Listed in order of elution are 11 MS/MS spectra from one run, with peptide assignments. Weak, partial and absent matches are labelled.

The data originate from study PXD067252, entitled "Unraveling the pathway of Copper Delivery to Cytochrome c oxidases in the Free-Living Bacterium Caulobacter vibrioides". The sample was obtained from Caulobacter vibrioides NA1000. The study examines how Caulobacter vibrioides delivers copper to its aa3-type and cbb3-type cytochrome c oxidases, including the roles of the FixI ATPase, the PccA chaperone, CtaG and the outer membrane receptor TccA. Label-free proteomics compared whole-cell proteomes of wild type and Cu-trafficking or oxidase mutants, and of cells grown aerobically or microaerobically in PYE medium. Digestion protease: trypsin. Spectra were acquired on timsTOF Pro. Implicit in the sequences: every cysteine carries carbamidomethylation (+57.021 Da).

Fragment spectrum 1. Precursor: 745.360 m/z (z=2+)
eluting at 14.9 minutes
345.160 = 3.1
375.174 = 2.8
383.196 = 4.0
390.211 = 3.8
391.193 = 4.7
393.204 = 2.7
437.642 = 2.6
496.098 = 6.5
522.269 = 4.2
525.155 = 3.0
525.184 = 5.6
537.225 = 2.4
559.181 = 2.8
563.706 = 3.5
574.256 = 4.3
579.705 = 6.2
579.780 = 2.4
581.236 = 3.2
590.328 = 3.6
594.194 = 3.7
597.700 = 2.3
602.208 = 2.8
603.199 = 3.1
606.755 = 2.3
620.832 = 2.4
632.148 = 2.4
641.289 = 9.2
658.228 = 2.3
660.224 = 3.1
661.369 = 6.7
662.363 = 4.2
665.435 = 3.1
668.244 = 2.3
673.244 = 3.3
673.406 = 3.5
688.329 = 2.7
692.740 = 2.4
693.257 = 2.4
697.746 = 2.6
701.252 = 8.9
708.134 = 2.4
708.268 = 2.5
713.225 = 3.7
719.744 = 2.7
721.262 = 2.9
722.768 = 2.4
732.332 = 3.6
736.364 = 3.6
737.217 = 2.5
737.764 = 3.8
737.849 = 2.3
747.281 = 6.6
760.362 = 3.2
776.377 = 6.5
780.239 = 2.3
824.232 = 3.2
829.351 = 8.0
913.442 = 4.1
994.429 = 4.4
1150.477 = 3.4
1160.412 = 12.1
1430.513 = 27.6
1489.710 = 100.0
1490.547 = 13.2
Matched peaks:
ion	m/z
y3	390.21
y5	590.33
y6	661.37
y7	776.38
y8	913.44
b7	829.35
prec-H2O 2+	736.36
prec	1489.71
Best match: TKDMTHN[Deamidated]AISNTR (uncertain)

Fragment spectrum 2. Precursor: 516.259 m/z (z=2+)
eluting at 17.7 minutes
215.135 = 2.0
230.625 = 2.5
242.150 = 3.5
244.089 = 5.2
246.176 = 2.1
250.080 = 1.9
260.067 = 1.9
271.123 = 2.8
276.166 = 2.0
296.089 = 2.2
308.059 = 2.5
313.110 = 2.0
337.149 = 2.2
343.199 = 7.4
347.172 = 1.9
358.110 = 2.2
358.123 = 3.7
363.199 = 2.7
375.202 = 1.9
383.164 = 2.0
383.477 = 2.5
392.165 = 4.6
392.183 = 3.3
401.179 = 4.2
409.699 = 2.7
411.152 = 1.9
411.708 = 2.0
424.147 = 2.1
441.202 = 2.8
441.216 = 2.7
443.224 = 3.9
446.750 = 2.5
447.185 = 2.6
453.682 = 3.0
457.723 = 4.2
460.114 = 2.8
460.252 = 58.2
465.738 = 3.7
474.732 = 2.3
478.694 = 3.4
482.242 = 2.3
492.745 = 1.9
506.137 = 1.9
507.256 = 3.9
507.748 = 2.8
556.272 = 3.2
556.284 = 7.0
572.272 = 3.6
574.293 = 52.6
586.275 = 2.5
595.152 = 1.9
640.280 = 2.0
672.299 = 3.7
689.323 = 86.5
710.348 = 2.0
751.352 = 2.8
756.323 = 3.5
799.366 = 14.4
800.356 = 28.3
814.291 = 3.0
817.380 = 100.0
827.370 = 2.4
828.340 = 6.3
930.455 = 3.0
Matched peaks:
ion	m/z
y2	276.17
y3	363.20
y4	460.25
y4 2+	230.63
y5	574.29
y6	689.32
y7	817.38
y8	930.46
y8 2+	465.74
b2	215.14
b3	343.20
b5	572.27
y4-NH3	443.22
y5-H2O	556.28
y6-NH3	672.30
y7-H2O	799.37
y7-NH3	800.36
b4-NH3	441.20
prec-H2O 2+	507.26
prec-NH3 2+	507.75
LQ internal	242.15
Best match: TLQDNPSTR (secure)
Monoisotopic mass: 1030.5043 Da

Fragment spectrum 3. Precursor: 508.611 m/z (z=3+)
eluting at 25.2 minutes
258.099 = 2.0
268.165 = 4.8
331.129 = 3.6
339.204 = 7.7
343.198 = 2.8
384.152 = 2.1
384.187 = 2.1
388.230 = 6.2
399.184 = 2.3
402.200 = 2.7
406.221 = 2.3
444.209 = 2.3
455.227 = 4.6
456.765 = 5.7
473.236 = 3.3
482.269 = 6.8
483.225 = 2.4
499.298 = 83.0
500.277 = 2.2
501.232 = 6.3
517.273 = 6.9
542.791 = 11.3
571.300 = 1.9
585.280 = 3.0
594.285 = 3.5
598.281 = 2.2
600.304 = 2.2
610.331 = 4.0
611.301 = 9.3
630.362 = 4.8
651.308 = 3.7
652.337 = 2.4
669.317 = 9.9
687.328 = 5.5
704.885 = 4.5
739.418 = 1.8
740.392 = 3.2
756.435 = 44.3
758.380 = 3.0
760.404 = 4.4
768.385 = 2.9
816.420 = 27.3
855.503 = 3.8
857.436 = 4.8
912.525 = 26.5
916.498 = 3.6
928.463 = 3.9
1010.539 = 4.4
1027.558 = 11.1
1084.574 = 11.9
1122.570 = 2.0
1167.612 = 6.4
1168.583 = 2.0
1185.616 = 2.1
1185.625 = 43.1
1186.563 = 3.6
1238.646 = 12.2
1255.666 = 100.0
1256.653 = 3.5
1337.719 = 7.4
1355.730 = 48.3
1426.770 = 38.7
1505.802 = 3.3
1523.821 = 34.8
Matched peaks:
ion	m/z
y4	499.30
y6	756.44
y7	855.50
y8	912.53
y8 2+	456.77
y9	1027.56
y10	1084.57
y10 2+	542.79
y11	1185.63
y12	1256.65
y13	1355.73
y14	1426.77
b3	268.17
b4	339.20
b8	669.32
b9	768.39
b12	1122.57
y4-NH3	482.27
y5-H2O	610.33
y6-NH3	739.42
y9-NH3	1010.54
y11-H2O	1167.61
y11-NH3	1168.58
y12-H2O	1238.65
y13-H2O	1337.72
y14-H2O 2+	704.89
b7-H2O	594.29
b8-H2O	651.31
a9	740.39
prec	1523.82
AVAT internal	343.20
Best match: PAVATGDGVKEPLNR (secure)
Monoisotopic mass: 1522.8104 Da

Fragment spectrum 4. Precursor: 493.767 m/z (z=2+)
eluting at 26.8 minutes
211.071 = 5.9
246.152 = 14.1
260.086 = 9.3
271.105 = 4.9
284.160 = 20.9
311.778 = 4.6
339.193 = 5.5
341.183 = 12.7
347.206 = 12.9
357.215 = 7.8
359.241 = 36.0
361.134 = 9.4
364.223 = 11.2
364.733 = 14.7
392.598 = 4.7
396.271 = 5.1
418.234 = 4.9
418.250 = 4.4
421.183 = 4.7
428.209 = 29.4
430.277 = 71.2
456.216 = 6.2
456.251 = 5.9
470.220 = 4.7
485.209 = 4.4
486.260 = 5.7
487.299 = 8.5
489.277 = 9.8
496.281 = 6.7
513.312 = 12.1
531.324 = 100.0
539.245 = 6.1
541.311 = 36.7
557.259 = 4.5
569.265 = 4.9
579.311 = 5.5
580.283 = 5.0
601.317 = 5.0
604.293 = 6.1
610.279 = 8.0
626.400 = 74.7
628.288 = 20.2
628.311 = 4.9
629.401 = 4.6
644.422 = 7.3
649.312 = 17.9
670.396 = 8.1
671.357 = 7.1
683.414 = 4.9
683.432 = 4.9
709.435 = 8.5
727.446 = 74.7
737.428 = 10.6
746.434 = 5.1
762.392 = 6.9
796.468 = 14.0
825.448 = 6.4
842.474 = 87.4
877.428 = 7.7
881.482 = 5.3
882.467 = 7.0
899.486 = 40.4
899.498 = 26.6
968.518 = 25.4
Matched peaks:
ion	m/z
y2	246.15
y3	359.24
y4	430.28
y5	513.31
y6	626.40
y7	727.45
y7 2+	364.22
y8	842.47
y9	899.50
b3	260.09
b4	361.13
b6	557.26
b7	628.29
y5-NH3	496.28
y7-H2O	709.44
y8-NH3	825.45
y9-H2O	881.48
y9-NH3	882.47
b5-H2O	456.22
b6-H2O	539.25
b7-H2O	610.28
Best match: SGDTLT[Dehydrated]AIAR (favoured)

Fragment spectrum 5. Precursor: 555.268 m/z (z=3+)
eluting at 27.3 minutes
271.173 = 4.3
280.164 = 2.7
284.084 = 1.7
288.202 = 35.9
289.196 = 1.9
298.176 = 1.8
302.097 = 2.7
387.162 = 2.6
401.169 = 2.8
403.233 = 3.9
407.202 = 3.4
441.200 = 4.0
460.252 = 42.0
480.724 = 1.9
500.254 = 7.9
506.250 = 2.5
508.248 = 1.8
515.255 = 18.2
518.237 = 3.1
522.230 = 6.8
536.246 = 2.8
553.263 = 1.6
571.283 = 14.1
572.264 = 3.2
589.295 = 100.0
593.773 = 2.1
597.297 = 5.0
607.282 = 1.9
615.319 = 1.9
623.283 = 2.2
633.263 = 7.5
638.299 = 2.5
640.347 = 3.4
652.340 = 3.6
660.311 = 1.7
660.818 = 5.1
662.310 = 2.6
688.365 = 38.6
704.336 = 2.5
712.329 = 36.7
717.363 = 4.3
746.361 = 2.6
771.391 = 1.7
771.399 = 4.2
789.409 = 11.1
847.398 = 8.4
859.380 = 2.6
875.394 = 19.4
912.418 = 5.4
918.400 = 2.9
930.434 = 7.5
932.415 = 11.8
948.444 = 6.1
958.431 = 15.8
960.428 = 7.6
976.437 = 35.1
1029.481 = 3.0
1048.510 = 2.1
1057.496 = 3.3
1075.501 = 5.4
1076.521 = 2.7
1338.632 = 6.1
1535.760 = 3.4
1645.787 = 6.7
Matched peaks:
ion	m/z
y2	288.20
y3	403.23
y4	460.25
y5	589.30
y6	688.37
y7	789.41
y11 2+	660.82
y12 2+	717.36
b5	615.32
b6	712.33
b7	875.39
b8	976.44
b9	1075.50
y2-NH3	271.17
y5-H2O	571.28
y5-NH3	572.26
y7-H2O	771.40
b4-H2O	441.20
b5-H2O	597.30
b8-H2O	958.43
b9-H2O	1057.50
b10-H2O 2+	593.77
a7	847.40
a8	948.44
EGD internal	302.10
VEGD internal	401.17
RD[Dehydrated]YT internal	518.24
Best match: ETIDRD[Dehydrated]YTVEGDLR (favoured); ETID[Dehydrated]RDYTVEGDLR (outside chance)
The peaks do not settle the modification site.

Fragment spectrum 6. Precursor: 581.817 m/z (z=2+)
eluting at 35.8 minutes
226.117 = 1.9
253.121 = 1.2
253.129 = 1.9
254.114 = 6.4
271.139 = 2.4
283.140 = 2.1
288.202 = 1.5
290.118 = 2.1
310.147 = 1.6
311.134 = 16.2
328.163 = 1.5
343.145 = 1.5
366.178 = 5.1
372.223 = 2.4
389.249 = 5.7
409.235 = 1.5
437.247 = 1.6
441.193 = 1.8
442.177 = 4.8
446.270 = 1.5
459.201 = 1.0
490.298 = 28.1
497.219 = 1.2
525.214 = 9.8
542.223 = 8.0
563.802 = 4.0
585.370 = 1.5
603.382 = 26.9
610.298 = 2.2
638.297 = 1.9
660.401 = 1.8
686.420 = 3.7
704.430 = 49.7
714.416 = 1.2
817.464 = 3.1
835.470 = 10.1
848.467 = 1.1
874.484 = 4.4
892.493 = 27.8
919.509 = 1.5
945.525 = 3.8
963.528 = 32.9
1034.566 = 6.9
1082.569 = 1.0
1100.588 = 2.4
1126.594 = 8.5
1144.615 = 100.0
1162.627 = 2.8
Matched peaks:
ion	m/z
y2	288.20
y3	389.25
y4	490.30
y5	603.38
y6	704.43
y7	835.47
y8	892.49
y9	963.53
y10	1034.57
b3	271.14
b4	328.16
b5	459.20
y3-NH3	372.22
y5-H2O	585.37
y6-H2O	686.42
y7-H2O	817.46
y7-H2O 2+	409.24
y8-H2O	874.48
y9-H2O	945.53
b3-H2O	253.13
b3-NH3	254.11
b4-H2O	310.15
b4-NH3	311.13
b5-H2O	441.19
b5-NH3	442.18
prec	1162.63
GMT internal	290.12
Best match: QAAGMTITTIR (secure)
Monoisotopic mass: 1161.6176 Da

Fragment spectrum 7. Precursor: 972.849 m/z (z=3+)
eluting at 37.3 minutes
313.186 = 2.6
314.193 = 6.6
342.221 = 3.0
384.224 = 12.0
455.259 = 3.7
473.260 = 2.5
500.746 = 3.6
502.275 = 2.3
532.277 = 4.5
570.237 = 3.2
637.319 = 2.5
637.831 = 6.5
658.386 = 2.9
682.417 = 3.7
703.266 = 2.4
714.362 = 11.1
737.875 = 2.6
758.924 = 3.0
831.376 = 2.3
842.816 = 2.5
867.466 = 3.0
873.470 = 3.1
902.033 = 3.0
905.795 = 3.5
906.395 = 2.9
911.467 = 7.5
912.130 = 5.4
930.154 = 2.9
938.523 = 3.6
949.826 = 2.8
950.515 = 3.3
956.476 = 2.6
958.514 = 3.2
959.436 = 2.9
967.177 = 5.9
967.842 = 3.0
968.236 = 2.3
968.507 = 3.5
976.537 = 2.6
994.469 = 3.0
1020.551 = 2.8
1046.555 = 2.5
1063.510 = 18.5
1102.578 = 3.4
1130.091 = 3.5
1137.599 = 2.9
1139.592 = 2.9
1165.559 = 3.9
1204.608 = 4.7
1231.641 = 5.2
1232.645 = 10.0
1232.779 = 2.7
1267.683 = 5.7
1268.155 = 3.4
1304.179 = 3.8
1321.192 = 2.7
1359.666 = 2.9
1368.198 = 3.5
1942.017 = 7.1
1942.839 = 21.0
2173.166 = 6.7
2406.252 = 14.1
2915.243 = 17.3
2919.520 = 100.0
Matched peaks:
ion	m/z
y6	714.36
y9	1063.51
y11 2+	637.32
y19	2173.17
y20 2+	1137.60
y22 2+	1231.64
y25 3+	911.47
b3	313.19
b4	384.22
b5	455.26
b10	958.51
y17-NH3	1942.02
prec-NH3 3+	967.18
Best match: ALQAAGMTITTIRDVTPIPHN[Deamidated]GCRPPK (probable)
Monoisotopic mass: 2915.5110 Da

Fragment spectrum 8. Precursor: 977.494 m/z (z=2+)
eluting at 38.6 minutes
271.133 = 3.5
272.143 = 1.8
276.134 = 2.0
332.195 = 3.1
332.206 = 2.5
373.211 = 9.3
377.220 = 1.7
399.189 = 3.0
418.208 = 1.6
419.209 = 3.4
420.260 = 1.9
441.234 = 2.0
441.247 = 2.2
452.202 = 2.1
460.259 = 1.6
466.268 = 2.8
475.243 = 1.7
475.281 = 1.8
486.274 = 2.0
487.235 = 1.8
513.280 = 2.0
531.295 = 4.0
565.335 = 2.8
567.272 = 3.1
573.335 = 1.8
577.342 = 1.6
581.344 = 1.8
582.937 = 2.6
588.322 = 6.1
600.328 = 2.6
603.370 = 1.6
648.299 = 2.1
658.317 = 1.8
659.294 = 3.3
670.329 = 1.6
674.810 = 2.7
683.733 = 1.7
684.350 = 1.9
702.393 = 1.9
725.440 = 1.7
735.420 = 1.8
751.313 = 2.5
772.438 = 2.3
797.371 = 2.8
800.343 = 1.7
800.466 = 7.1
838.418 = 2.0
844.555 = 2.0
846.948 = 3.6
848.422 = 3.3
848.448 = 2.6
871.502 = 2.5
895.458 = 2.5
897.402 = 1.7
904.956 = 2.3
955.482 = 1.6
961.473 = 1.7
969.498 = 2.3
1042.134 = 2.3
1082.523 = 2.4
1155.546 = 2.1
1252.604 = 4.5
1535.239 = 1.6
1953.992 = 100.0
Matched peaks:
ion	m/z
y3	373.21
y6	659.29
y8	897.40
b3	332.20
b5	531.30
b6	588.32
b8	800.47
b9	871.50
y16-H2O 2+	838.42
y17-NH3 2+	895.46
b5-H2O	513.28
prec	1953.99
Best match: FLAAQGLVAWTHGN[Deamidated]NPEK (outside chance); FLAAQGLVAWTHGNN[Deamidated]PEK (outside chance); FLAAQGLVAWTHGNNPEK at M+1 (outside chance)

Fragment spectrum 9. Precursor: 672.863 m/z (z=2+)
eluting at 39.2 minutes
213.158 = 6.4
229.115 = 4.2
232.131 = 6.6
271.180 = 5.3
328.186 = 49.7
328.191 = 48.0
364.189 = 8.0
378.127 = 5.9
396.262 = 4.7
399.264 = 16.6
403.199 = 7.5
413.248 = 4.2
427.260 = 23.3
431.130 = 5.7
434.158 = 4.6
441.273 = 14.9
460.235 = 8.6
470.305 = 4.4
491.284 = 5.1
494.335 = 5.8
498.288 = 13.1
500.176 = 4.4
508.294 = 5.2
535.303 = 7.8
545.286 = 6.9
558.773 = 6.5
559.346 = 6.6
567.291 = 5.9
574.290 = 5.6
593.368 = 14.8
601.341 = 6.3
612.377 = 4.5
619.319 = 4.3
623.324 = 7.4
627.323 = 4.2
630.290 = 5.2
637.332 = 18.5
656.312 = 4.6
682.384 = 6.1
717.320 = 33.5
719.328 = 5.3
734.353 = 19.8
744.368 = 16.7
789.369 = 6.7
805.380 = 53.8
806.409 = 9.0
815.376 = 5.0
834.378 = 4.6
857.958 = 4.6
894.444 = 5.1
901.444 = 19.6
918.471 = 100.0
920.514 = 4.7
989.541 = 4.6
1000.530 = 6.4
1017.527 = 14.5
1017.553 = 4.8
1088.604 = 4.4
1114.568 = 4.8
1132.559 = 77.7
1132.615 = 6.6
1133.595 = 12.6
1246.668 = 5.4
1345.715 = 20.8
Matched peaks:
ion	m/z
y4	508.29
y5	637.33
y6	734.35
y7	805.38
y7 2+	403.20
y8	918.47
y9	1017.53
y10	1132.56
y11 2+	623.32
b2	213.16
b3	328.19
b4	427.26
b9	894.44
y2-NH3	271.18
y5-H2O	619.32
y6-NH3	717.32
y8-NH3	901.44
y10-H2O	1114.57
b6-H2O	593.37
LDVL internal	441.27
Best match: VLDVLAD[Dehydrated]EGYIR (probable)
Monoisotopic mass: 1343.7085 Da

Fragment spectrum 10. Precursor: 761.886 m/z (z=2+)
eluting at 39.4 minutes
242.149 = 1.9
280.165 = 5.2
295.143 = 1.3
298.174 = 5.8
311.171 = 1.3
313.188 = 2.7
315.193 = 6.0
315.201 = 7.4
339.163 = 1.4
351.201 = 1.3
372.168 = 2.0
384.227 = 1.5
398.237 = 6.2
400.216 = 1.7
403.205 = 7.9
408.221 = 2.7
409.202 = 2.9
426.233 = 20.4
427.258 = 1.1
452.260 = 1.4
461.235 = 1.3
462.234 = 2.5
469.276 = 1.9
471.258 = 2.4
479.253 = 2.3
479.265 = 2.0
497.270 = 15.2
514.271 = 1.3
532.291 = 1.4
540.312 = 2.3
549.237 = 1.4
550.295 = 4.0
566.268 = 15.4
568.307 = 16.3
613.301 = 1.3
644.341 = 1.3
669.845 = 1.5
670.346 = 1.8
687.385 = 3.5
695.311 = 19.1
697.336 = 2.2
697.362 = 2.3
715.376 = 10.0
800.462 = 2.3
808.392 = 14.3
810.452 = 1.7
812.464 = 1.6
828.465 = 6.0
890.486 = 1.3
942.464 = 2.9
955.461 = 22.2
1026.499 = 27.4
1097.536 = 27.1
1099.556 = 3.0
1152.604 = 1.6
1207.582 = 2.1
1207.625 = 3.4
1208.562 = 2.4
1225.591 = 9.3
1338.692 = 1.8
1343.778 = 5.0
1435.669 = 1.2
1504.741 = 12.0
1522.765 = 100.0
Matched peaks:
ion	m/z
y4	403.21
y5	566.27
y6	695.31
y7	808.39
y8	955.46
y9	1026.50
y10	1097.54
y11	1225.59
y11 2+	613.30
y12	1338.69
y12 2+	669.85
b3	298.17
b4	426.23
b5	497.27
b6	568.31
b7	715.38
b8	828.47
y5-NH3	549.24
y11-H2O	1207.58
y11-NH3	1208.56
b3-H2O	280.17
b4-H2O	408.22
b5-H2O	479.27
b6-H2O	550.30
b7-H2O	697.36
b8-H2O	810.45
a4	398.24
a5	469.28
a6	540.31
a7	687.39
a8	800.46
prec	1522.77
LQ internal	242.15
LQA internal	313.19
LQAA internal	384.23
SLQA internal	400.22
AFIE internal	461.24
y12 2+ 13C	670.35
Best match: PSLQAAFIEYGGNR (secure)
Monoisotopic mass: 1521.7576 Da

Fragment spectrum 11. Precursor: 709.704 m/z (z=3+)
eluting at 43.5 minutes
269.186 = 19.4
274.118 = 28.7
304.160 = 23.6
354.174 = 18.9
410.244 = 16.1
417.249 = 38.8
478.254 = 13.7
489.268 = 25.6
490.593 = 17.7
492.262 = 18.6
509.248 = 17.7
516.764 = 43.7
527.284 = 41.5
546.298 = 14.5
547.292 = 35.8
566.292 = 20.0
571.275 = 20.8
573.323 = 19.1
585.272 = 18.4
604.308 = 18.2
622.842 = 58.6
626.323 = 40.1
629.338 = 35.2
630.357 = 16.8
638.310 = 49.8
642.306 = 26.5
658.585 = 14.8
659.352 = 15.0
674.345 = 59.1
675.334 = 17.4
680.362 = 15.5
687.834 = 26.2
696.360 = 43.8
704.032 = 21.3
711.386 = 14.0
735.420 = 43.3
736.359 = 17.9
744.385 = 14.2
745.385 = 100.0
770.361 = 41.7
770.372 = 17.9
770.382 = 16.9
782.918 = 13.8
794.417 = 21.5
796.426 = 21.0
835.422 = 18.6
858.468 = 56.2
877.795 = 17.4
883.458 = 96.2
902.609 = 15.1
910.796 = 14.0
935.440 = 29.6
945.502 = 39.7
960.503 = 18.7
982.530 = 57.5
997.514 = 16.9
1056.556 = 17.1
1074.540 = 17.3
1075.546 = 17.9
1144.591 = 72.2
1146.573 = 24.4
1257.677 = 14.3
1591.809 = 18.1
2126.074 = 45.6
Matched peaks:
ion	m/z
y2	304.16
y3	417.25
y4	546.30
y5	674.35
y6	745.39
y7	858.47
y8	945.50
y9	1074.54
b5	571.28
b6	642.31
b7	770.37
b8	883.46
b9	982.53
b10 2+	527.28
b12-H2O 2+	626.32
prec-NH3 3+	704.03
y9 13C	1075.55
Best match: KPETDAQLVAESIAQQ[Deamidated]LER (probable); KPETDAQLVAESIAQ[Deamidated]QLER (outside chance)
The peaks do not settle the modification site.
Monoisotopic mass: 2126.0855 Da